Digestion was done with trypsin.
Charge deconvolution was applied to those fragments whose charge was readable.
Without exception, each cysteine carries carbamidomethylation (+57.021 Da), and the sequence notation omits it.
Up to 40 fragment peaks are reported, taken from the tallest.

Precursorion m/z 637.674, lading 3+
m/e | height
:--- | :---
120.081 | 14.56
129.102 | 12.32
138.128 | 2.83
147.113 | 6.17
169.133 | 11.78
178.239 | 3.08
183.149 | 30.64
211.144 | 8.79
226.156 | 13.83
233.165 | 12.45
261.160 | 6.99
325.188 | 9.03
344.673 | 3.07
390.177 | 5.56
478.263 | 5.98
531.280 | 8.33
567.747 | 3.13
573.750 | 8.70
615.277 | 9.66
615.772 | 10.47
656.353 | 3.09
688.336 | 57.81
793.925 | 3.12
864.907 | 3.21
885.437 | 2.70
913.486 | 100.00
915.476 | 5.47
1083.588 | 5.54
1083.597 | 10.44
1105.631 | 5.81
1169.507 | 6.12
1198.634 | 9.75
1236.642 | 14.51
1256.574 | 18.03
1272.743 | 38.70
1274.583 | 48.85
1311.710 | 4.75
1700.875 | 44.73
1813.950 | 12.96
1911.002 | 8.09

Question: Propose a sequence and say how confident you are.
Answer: PINFQLDGIPKPNSQSR
Match probability: 0.99

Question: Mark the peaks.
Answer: 688.34 -> y6, 344.67 -> y6(2+), 913.49 -> y8, 1083.59 -> y10, 1198.63 -> y11, 1311.71 -> y12, 656.35 -> y12(2+), 793.93 -> y14(2+), 1700.88 -> y15, 1813.95 -> y16, 211.14 -> b2, 325.19 -> b3, 885.44 -> b8, 183.15 -> a2, 1911.00 -> precursor, 226.16 -> internal PK, 390.18 -> internal NFQ, 120.08 -> imm. F

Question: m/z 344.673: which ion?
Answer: You are looking at y6(2+) at m/z 344.673, which corresponds to the last 6 residues (PNSQSR), charge 2+.

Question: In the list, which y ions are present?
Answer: y6, y8, y10, y11, y12, y14, y15 and y16.

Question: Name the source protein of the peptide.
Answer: Large ribosomal subunit protein mL44 (LOC113503182, A0A7E5WL14, Trichoplusia ni), residues 299 to 315.